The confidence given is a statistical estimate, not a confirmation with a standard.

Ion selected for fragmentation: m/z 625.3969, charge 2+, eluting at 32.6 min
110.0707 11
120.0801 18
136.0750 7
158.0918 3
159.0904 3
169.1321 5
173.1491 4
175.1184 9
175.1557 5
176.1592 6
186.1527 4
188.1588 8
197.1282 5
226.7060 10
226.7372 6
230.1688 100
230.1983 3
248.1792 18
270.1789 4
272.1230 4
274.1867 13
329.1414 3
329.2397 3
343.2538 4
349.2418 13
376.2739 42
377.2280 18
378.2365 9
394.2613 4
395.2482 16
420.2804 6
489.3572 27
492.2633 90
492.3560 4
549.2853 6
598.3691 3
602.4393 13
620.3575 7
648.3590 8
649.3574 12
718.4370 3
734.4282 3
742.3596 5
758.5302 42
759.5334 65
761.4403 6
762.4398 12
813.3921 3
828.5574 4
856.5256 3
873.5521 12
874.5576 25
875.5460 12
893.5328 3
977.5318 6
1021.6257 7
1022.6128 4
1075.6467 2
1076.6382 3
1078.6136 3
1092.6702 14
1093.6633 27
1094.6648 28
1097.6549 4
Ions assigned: 376.27 y1 +K[TMT6plex], 489.36 y2 +L, 602.44 y3 +I, 758.53 y5 +GV, 873.55 y6 +N[Deamidated], 492.26 b2 +[TMT6plex]-FN[Deamidated], 549.29 b3 +G, 648.36 b4 +V, 761.44 b5 +I, 349.24 a1, 620.36 a4, 270.18 int(GVI), 272.12 int(N[Deamidated]GV), 120.08 Imm-F, 230.17 cleaved tag
Proposed peptide: [TMT6plex]-FN[Deamidated]GVILK[TMT6plex]
Reliability: very high, 99%
Lower-ranked matches: n/a
Modified residues: a TMT 6/10/11-plex tag on the N-terminus, deamidation on N2 and a TMT 6/10/11-plex tag on K7
Molecular formula: C54[13C]8H102N10[15N]2O14
Theoretical neutral mass: 1248.7848 Da
Bonds covered: 6 of 6
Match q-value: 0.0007
Stretches of unproven order: none

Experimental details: Species: Arabidopsis thaliana. Sample details: material: whole seedlings. For digestion, trypsin was used. The mass spectrometer used was Q Exactive, with HCD as the fragmentation method.